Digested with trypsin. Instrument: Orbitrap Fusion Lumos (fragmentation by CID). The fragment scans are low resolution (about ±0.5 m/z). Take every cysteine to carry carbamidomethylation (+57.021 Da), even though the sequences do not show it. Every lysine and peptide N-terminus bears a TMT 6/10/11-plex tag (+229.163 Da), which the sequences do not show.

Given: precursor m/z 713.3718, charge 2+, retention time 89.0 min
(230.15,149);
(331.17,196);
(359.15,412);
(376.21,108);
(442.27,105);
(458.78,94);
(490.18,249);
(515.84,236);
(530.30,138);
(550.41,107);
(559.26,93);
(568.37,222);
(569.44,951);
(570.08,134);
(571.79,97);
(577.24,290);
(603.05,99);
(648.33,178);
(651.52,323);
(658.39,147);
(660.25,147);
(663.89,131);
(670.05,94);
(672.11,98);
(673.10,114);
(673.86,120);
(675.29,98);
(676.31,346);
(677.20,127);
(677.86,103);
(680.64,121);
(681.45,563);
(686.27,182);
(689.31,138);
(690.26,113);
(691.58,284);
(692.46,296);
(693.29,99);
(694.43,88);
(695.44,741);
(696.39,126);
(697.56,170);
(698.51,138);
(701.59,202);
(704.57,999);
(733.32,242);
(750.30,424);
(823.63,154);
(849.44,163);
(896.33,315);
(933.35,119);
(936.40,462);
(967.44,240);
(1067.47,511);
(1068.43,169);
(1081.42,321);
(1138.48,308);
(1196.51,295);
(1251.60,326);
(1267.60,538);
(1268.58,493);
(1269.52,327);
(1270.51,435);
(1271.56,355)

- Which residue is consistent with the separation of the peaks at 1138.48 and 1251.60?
  Gap: 113.12 | Match: leucine or isoleucine (L/I) | Residue mass: 113.08

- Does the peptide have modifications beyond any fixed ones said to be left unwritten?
  No, nothing to report.

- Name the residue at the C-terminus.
  Arginine, written R.

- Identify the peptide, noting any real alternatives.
  EMSVGYANGIR (confident, 99%)

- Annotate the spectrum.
  331.17: a1; 359.15: b1; 442.27: y4-NH3; 490.18: b2; 530.30: y5; 559.26: b3-H2O; 577.24: b3; 648.33: a4; 658.39: b4-H2O; 676.31: b4; 677.20: b4 isotope; 693.29: y6; 704.57: prec-H2O^2; 733.32: b5; 750.30: y7; 849.44: y8; 896.33: b6; 936.40: y9; 967.44: b7; 1067.47: y10; 1068.43: y10 isotope; 1081.42: b8; 1138.48: b9; 1251.60: b10

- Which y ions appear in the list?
  y5, y6, y7, y8, y9 and y10.

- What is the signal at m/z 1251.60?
  Peak m/z 1251.60 -> b10: the first 10 residues (EMSVGYANGI), charge 1+.